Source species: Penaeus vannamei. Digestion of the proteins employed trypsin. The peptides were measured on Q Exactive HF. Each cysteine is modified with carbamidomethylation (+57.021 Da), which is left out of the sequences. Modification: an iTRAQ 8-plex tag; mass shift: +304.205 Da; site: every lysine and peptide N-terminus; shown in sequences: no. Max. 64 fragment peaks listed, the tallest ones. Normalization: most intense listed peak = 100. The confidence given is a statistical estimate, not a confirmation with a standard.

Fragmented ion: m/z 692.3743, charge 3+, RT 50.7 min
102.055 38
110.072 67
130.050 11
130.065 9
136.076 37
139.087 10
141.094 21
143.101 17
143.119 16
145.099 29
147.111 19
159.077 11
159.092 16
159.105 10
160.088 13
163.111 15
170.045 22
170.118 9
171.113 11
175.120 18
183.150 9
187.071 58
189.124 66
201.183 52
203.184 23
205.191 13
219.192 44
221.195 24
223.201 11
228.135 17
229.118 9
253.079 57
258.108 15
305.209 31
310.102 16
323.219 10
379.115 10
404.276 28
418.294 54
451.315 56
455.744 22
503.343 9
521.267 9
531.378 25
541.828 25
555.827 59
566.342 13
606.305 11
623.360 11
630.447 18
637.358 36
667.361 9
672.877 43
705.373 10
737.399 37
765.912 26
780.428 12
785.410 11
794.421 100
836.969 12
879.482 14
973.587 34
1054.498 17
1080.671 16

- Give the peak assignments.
  102.055 -> E immonium, 110.072 -> H immonium, 136.076 -> Y immonium, 171.113 -> y2-H2O, 189.124 -> y2, 228.135 -> GGI internal, 258.108 -> AEG internal, 418.294 -> b1, 531.378 -> b2, 555.827 -> b7 2+, 630.447 -> b3, 637.358 -> b8 2+, 672.877 -> b9 2+, 737.399 -> b10 2+, 765.912 -> b11 2+, 785.410 -> b12-H2O 2+, 794.421 -> b12 2+, 879.482 -> b14 2+, 973.587 -> b6

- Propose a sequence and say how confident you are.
  IIVVEDHYAEGGIGEAV
Confidence: very strong

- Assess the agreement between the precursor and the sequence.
  Error in ppm: +5.8 (calculated m/z 692.3703).

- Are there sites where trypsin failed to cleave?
  No missed sites.

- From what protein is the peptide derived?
  transketolase (C7M84_021151, A0A423SA92), residues 561 to 577.

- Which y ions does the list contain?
  y2.